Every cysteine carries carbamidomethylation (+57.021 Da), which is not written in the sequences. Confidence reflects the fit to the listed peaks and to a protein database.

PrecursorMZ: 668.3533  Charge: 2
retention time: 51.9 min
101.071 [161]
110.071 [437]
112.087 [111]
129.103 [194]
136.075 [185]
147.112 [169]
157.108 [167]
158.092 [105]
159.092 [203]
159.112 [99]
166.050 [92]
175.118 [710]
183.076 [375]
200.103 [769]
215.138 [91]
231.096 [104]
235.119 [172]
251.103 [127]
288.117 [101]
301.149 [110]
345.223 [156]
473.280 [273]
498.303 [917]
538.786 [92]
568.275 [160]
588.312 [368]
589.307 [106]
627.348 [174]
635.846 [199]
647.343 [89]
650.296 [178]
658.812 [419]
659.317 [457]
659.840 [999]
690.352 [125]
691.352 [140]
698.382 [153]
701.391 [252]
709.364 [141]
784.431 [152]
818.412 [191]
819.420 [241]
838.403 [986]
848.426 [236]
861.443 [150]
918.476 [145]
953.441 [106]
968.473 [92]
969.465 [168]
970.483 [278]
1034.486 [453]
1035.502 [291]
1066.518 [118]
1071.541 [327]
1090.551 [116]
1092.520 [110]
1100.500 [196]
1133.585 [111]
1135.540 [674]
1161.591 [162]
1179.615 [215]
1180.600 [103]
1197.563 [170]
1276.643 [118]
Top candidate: RLIDEAYTQAR
Match confidence: very strong, 99%
Modifications: none; Formula: C57H94N18O19; Explained intensity: 37%; Cleavages seen: 9 of 10; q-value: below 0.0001; Neutral mass: 1334.692 Da
Peaks accounted for: y1 = 175.12; y6 = 709.36; y7 = 838.40; y8 = 953.44; y9 = 1066.52; y10 = 1179.62; b4 = 498.30; b5 = 627.35; b6 = 698.38; b7 = 861.44; b9 = 1090.55; b10 = 1161.59; y1-H2O = 157.11; y1-NH3 = 158.09; y6-H2O = 691.35; precursor-NH3^2+ = 659.84; immonium Q = 101.07; immonium R-NH3 = 112.09; immonium Y = 136.08
Looks chimeric with: AQTGEM[Oxidation]IDQGLR (2+, m/z 667.82): b2 = 200.10; b3 = 301.15; y3 = 345.22; y4 = 473.28; y5 = 588.31; y6 = 701.39; y7 = 848.43; y10 = 1135.54

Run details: Proteins were cut into peptides with trypsin. The measurements used Orbitrap Exploris 480 as the mass spectrometer and HCD for fragmentation.